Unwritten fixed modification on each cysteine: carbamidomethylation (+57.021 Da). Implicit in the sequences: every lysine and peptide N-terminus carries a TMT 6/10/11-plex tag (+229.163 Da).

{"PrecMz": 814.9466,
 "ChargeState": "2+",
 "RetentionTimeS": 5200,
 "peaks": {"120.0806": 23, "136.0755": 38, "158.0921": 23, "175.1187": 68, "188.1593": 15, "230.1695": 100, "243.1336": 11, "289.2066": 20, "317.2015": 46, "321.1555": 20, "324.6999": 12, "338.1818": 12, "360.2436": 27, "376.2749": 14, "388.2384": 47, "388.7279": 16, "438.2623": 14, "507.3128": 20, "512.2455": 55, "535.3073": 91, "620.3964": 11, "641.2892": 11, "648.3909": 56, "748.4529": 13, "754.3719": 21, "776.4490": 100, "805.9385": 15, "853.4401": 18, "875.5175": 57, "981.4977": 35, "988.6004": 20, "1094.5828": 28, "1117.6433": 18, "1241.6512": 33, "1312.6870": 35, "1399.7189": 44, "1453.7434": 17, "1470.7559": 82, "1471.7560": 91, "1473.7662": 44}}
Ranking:
* SAFIQVLESSYR (confidence 0.99)
Modifications: only the fixed ones; Elemental formula: C71[13C]4H118N17[15N]O22; Monoisotopic mass: 1627.8773 Da; Matched intensity: 75%; Measured neutral mass: 1627.879 Da; Stretches of unproven order: none
Annotated peaks:
- y1, 175.12
- y2, 338.18
- y4, 512.25
- y5, 641.29
- y6, 754.37
- y7, 853.44
- y8, 981.50
- y9, 1094.58
- y10, 1241.65
- y11, 1312.69
- b1, 317.20
- b2, 388.24
- b3, 535.31
- b4, 648.39
- b5, 776.45
- b6, 875.52
- b7, 988.60
- b8, 1117.64
- y1-NH3, 158.09
- y2-NH3, 321.16
- a1, 289.21
- a2, 360.24
- a3, 507.31
- a4, 620.40
- a5, 748.45
- parent-H2O^2, 805.94
- internal LE, 243.13
- Imm-F, 120.08
- Imm-Y, 136.08
- tag ion, 230.17

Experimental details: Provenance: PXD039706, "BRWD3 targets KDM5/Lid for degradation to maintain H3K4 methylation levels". This sample is of Drosophila melanogaster origin. Sample details: material: embryos; time: 18-24 h after egg laying; extract: anti-HA immunoprecipitation; mixed conditions: BRWD3-HA IP and Oregon-R control IP, 3 replicates each. The proteins underwent trypsin digestion. Data were collected with HCD fragmentation on Orbitrap Fusion.